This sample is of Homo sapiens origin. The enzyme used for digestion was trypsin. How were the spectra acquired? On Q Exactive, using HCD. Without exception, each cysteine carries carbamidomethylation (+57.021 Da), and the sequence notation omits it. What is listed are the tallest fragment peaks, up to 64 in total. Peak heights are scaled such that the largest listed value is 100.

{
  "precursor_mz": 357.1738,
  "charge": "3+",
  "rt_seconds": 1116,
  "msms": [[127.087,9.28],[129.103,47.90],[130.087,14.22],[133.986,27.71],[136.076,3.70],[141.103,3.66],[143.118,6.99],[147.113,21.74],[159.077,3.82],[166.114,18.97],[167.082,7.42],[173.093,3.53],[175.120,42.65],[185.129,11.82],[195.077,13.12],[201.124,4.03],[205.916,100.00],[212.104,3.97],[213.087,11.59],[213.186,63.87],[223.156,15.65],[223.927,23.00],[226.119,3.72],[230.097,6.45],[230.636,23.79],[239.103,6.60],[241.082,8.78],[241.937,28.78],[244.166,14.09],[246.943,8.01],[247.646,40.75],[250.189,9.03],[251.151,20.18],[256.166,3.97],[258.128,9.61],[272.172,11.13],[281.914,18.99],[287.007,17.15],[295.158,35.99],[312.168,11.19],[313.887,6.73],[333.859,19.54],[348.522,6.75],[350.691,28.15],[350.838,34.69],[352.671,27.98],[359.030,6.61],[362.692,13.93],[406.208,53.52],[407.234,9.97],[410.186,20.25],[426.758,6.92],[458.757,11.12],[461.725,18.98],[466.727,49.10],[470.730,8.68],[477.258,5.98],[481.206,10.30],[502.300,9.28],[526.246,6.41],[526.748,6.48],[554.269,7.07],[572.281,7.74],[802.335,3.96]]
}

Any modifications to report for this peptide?
No, none.

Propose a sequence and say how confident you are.
HLDDEERR, 99%

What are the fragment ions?
y1 175.120, y2 2+ 166.114, y3 2+ 230.636, y4 2+ 295.158, y5 2+ 352.671, y6 2+ 410.186, y7 2+ 466.727, b2 251.151, b4 481.206, y4-NH3 572.281, y6-NH3 802.335, a2 223.156

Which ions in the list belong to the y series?
y1, y2, y3, y4, y5, y6 and y7.

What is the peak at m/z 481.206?
The peak at m/z 481.206 is the ion b4, which here means the first 4 residues (HLDD), charge 1+.

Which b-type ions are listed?
b2 and b4.